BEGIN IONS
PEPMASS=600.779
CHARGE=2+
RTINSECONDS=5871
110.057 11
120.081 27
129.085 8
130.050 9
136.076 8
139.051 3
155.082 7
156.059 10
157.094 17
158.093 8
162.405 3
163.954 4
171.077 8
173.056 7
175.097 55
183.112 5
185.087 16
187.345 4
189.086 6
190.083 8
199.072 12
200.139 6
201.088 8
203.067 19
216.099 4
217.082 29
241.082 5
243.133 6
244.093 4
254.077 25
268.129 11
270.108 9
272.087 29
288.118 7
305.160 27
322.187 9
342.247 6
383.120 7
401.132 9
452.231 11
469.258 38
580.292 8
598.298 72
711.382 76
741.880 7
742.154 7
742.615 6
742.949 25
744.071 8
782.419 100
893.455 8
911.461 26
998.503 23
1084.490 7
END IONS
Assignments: y2+ 322.187, y3+ 469.258, y4+ 598.298, y5+ 711.382, y6+ 782.419, y7+ 911.461, y8+ 998.503, b2+ 203.067, y1-NH3+ 158.093, y2-NH3+ 305.160, y3-NH3+ 452.231, y4-H2O+ 580.292, y7-H2O+ 893.455, b3-H2O+ 272.087, b4-H2O+ 401.132, int(SE-CO) 189.086, int(SE-H2O) 199.072, int(EA) 201.088, int(SE) 217.082, int(IE) 243.133, int(SEA-H2O) 270.108, int(SEA) 288.118, immonium F 120.081
Match: DSSEAIEFFR, near certain
Monoisotopic mass: 1199.5459 Da | Matched intensity: 65% | Residues whose order the peaks leave open: D1-S2, F9-R10

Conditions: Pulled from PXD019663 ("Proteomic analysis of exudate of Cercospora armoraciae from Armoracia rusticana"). Sample species: Cercospora armoraciae. Sample details: material: hyphal exudate droplets; medium: potato dextrose agar; time: 20 days growth. The peptides result from digestion with trypsin. Mass spectrometer used: Orbitrap Fusion Lumos.